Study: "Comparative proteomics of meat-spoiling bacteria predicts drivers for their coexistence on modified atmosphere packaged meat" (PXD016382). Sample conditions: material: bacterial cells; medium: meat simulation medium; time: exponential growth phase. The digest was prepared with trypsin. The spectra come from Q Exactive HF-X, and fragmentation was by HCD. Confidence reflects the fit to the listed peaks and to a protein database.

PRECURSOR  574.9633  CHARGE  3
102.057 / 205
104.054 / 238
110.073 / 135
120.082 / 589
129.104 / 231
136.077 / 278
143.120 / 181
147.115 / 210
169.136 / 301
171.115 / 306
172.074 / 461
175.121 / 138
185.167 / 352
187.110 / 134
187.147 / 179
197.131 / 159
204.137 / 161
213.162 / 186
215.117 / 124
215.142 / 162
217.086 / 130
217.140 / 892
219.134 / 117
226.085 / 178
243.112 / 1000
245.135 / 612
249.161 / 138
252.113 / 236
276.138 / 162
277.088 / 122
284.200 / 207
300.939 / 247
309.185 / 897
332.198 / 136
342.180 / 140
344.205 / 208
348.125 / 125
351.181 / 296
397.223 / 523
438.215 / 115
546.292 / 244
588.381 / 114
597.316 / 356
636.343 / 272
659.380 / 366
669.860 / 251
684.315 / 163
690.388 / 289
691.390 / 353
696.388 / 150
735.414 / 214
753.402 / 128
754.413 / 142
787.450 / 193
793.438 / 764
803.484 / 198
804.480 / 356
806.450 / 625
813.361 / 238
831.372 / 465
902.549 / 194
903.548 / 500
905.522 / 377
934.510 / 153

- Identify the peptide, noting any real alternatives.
  NHVSYTEVPVTFMAK
Certainty: 99%

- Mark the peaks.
  Imm-E = 102.06, Imm-M = 104.05, Imm-H = 110.07, Imm-F = 120.08, y1-H2O = 129.10, Imm-Y = 136.08, y1 = 147.12, b2 = 252.11, b3 = 351.18, y7(2+) = 397.22, b4 = 438.22, y5 = 597.32, b6-H2O = 684.32, y6 = 696.39, y7 = 793.44, b7-H2O = 813.36, b7 = 831.37
Probably co-isolated: NGAVAVFNLDK (2+), giving b2 = 172.07, b3 = 243.11, b4 = 342.18, y5 = 636.34, y6 = 735.41, y7 = 806.45, y8 = 905.52